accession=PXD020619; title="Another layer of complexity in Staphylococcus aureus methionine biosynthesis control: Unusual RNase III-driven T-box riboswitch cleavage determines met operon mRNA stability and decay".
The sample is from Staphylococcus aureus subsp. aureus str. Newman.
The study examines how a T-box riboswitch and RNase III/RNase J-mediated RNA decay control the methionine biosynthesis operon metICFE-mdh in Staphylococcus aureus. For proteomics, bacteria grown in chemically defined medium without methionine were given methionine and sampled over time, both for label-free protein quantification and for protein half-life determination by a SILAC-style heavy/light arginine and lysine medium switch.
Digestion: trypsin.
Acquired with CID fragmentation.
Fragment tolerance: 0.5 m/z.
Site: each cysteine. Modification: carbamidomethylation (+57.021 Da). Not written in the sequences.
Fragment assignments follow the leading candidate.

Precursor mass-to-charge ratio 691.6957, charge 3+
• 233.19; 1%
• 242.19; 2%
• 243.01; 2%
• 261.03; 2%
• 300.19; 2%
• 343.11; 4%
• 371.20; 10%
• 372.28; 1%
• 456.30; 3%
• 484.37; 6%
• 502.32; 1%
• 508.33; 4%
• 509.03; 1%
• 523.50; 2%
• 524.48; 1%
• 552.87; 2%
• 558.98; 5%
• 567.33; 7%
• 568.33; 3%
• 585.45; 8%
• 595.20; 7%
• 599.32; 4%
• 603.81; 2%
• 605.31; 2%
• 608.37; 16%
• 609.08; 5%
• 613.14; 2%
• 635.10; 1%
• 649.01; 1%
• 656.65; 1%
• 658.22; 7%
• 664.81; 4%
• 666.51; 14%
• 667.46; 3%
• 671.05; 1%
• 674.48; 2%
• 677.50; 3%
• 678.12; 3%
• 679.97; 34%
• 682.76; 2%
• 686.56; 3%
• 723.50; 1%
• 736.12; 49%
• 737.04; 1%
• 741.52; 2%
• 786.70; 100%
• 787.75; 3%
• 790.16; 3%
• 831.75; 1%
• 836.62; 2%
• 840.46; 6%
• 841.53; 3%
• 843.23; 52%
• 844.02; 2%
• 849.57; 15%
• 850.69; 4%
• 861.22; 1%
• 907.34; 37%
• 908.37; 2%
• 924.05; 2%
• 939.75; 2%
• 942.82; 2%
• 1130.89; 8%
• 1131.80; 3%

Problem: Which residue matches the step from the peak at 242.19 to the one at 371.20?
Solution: A gap of 129.01 fits glutamate (E), residue mass 129.04.

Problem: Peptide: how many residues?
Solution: Residue count: 19.

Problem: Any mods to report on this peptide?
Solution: Yes, the following: a heavy SILAC label on R12 and a heavy SILAC label on R19.

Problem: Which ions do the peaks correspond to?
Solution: 242.19 is y2+; 243.01 is b2-H2O+; 261.03 is b2+; 300.19 is b3-H2O+; 371.20 is y3+; 372.28 is y3+ isotope; 484.37 is b5-H2O+; 508.33 is y8++; 558.98 is y9++; 585.45 is b6-H2O+; 608.37 is y10++; 613.14 is b12++; 677.50 is y12-H2O++; 686.56 is y12++; 736.12 is y13++; 786.70 is y14++; 840.46 is b9-H2O+; 841.53 is b9-H2O+ isotope; 843.23 is y15++; 849.57 is y7+; 850.69 is y7+ isotope; 907.34 is y17++

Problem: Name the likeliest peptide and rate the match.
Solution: EMGALTVGVVTR[+10.0083]PFSFEGR[+10.0083]
Estimated probability: 99%

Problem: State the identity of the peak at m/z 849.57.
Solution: The peak at m/z 849.57 comes from y7+, that is, the last 7 residues (PFSFEGR), charge 1+.

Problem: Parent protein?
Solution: Cell division protein FtsZ (ftsZ, P0A031), residues 123 to 141 (shared; other genes: 2).